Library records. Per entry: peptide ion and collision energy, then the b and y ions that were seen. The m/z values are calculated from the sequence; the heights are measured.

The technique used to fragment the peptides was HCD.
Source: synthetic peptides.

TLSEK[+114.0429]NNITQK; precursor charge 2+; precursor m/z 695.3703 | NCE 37
m/z 147.1128 (I=40) (y1)
m/z 215.1390 (I=68) (b2)
m/z 275.1714 (I=34) (y2)
m/z 302.1711 (I=10) (b3)
m/z 359.1981 (I=9) (y6(2+))
m/z 376.2191 (I=100) (y3)
m/z 480.2671 (I=14) (y7(2+))
m/z 489.3031 (I=18) (y4)
m/z 588.3044 (I=8) (y9(2+))
m/z 603.3461 (I=33) (y5)
m/z 717.3890 (I=62) (y6)
m/z 901.4374 (I=14) (b7)
m/z 959.5269 (I=36) (y7)
m/z 1088.5695 (I=22) (y8)
m/z 1175.6014 (I=77) (y9)

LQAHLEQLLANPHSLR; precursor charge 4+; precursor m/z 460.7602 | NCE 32
m/z 175.1190 (I=11) (y1)
m/z 225.6266 (I=1) (b4(2+))
m/z 242.1499 (I=13) (b2)
m/z 256.6506 (I=23) (y4(2+))
m/z 288.2030 (I=4) (y2)
m/z 305.1770 (I=62) (y5(2+))
m/z 313.1870 (I=2) (b3)
m/z 346.6899 (I=5) (b6(2+))
m/z 362.1985 (I=13) (y6(2+))
m/z 375.2350 (I=34) (y3)
m/z 397.7170 (I=19) (y7(2+))
m/z 410.7192 (I=8) (b7(2+))
m/z 450.2459 (I=13) (b4)
m/z 454.2591 (I=16) (y8(2+))
m/z 467.2613 (I=3) (b8(2+))
m/z 509.9512 (I=8) (y13(3+))
m/z 510.8011 (I=7) (y9(2+))
m/z 512.2939 (I=25) (y4)
m/z 533.6302 (I=5) (y14(3+))
m/z 574.8304 (I=2) (y10(2+))
m/z 576.3164 (I=2) (y15(3+))
m/z 609.3467 (I=100) (y5)
m/z 639.3517 (I=2) (y11(2+))
m/z 692.3726 (I=20) (b6)
m/z 695.8937 (I=3) (y12(2+))
m/z 723.3896 (I=34) (y6)
m/z 733.3992 (I=1) (b13(2+))
m/z 764.4232 (I=2) (y13(2+))
m/z 794.4268 (I=44) (y7)
m/z 820.4312 (I=21) (b7)
m/z 907.5108 (I=16) (y8)
m/z 933.5153 (I=6) (b8)
m/z 1020.5949 (I=5) (y9)
m/z 1148.6534 (I=1) (y10)

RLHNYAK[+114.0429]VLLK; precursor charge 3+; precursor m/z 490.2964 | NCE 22
m/z 147.1128 (I=32) (y1)
m/z 204.1293 (I=9) (b3(2+))
m/z 260.1969 (I=37) (y2)
m/z 261.1508 (I=70) (b4(2+))
m/z 270.1924 (I=6) (b2)
m/z 342.6824 (I=100) (b5(2+))
m/z 357.7473 (I=4) (y5(2+))
m/z 373.2809 (I=10) (y3)
m/z 378.2010 (I=48) (b6(2+))
m/z 393.2658 (I=7) (y6(2+))
m/z 407.2514 (I=42) (b3)
m/z 472.3493 (I=18) (y4)
m/z 474.7975 (I=12) (y7(2+))
m/z 499.2700 (I=36) (b7(2+))
m/z 521.2943 (I=25) (b4)
m/z 531.8190 (I=31) (y8(2+))
m/z 548.8041 (I=24) (b8(2+))
m/z 605.3462 (I=56) (b9(2+))
m/z 661.8882 (I=62) (b10(2+))
m/z 684.3576 (I=5) (b5)
m/z 714.4872 (I=60) (y5)
m/z 755.3947 (I=8) (b6)
m/z 785.5244 (I=86) (y6)
m/z 948.5877 (I=18) (y7)
m/z 1062.6306 (I=4) (y8)

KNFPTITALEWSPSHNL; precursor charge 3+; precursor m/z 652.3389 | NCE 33
m/z 132.1019 (I=16) (y1)
m/z 244.1368 (I=2) (b4(2+))
m/z 246.1448 (I=6) (y2)
m/z 284.1479 (I=17) (y5(2+))
m/z 294.6606 (I=2) (b5(2+))
m/z 327.6639 (I=6) (y6(2+))
m/z 351.2027 (I=1) (b6(2+))
m/z 383.2037 (I=40) (y3)
m/z 390.2136 (I=14) (b3)
m/z 401.7265 (I=13) (b7(2+))
m/z 420.7036 (I=3) (y7(2+))
m/z 437.2451 (I=6) (b8(2+))
m/z 470.2358 (I=18) (y4)
m/z 487.2664 (I=2) (b4)
m/z 493.7871 (I=4) (b9(2+))
m/z 558.3084 (I=2) (b10(2+))
m/z 567.2885 (I=100) (y5)
m/z 588.3140 (I=23) (b5)
m/z 651.3481 (I=1) (b11(2+))
m/z 654.3206 (I=57) (y6)
m/z 701.3981 (I=20) (b6)
m/z 802.4457 (I=13) (b7)
m/z 840.3999 (I=33) (y7)
m/z 873.4828 (I=43) (b8)
m/z 969.4424 (I=13) (y8)
m/z 986.5670 (I=15) (b9)
m/z 1082.5265 (I=4) (y9)
m/z 1115.6095 (I=19) (b10)

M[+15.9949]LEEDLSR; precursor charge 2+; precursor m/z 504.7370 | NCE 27
m/z 175.1190 (I=4) (y1)
m/z 261.1267 (I=33) (b2)
m/z 262.1510 (I=10) (y2)
m/z 374.6772 (I=1) (y6(2+))
m/z 375.2350 (I=15) (y3)
m/z 390.1693 (I=17) (b3)
m/z 490.2620 (I=17) (y4)
m/z 519.2119 (I=2) (b4)
m/z 619.3046 (I=42) (y5)
m/z 634.2389 (I=3) (b5)
m/z 748.3472 (I=100) (y6)
m/z 861.4312 (I=16) (y7)

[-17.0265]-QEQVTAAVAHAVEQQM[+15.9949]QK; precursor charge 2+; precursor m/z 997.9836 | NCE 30
m/z 147.1128 (I=13) (y1)
m/z 241.0819 (I=9) (b2)
m/z 275.1714 (I=12) (y2)
m/z 369.1405 (I=100) (b3)
m/z 422.2068 (I=24) (y3)
m/z 468.2089 (I=45) (b4)
m/z 550.2654 (I=13) (y4)
m/z 557.7691 (I=6) (y9(2+))
m/z 569.2566 (I=55) (b5)
m/z 593.2877 (I=6) (y10(2+))
m/z 640.2937 (I=35) (b6)
m/z 642.8219 (I=7) (y11(2+))
m/z 678.3239 (I=28) (y5)
m/z 711.3308 (I=65) (b7)
m/z 713.8590 (I=14) (y13(2+))
m/z 764.3828 (I=31) (y14(2+))
m/z 787.3839 (I=3) (b15(2+))
m/z 807.3665 (I=25) (y6)
m/z 810.3992 (I=24) (b8)
m/z 813.9171 (I=7) (y15(2+))
m/z 860.9016 (I=4) (b16(2+))
m/z 877.9464 (I=4) (y16(2+))
m/z 881.4363 (I=7) (b9)
m/z 906.4349 (I=22) (y7)
m/z 977.4720 (I=35) (y8)
m/z 1018.4952 (I=22) (b10)
m/z 1089.5323 (I=24) (b11)
m/z 1114.5310 (I=44) (y9)
m/z 1185.5681 (I=55) (y10)
m/z 1188.6007 (I=24) (b12)
m/z 1284.6365 (I=24) (y11)
m/z 1317.6433 (I=19) (b13)
m/z 1355.6736 (I=24) (y12)
m/z 1426.7107 (I=14) (y13)
m/z 1445.7019 (I=12) (b14)
m/z 1527.7584 (I=13) (y14)
m/z 1573.7605 (I=11) (b15)
m/z 1720.7959 (I=5) (b16)
m/z 1848.8545 (I=2) (b17)

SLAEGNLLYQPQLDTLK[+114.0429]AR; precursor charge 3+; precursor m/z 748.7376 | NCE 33
m/z 175.1190 (I=11) (y1)
m/z 201.1234 (I=40) (b2)
m/z 246.1561 (I=6) (y2)
m/z 272.1605 (I=14) (b3)
m/z 401.2031 (I=3) (b4)
m/z 488.2939 (I=12) (y3)
m/z 529.8013 (I=2) (y8(2+))
m/z 572.2675 (I=3) (b6)
m/z 578.3276 (I=32) (y9(2+))
m/z 601.3780 (I=8) (y4)
m/z 685.3515 (I=10) (b7)
m/z 702.4257 (I=28) (y5)
m/z 780.4307 (I=4) (y12(2+))
m/z 798.4356 (I=4) (b8)
m/z 817.4526 (I=34) (y6)
m/z 930.5367 (I=34) (y7)
m/z 961.4989 (I=2) (b9)
m/z 1058.5953 (I=11) (y8)
m/z 1155.6481 (I=100) (y9)
m/z 1283.7067 (I=12) (y10)
m/z 1446.7699 (I=14) (y11)
m/z 1559.8540 (I=5) (y12)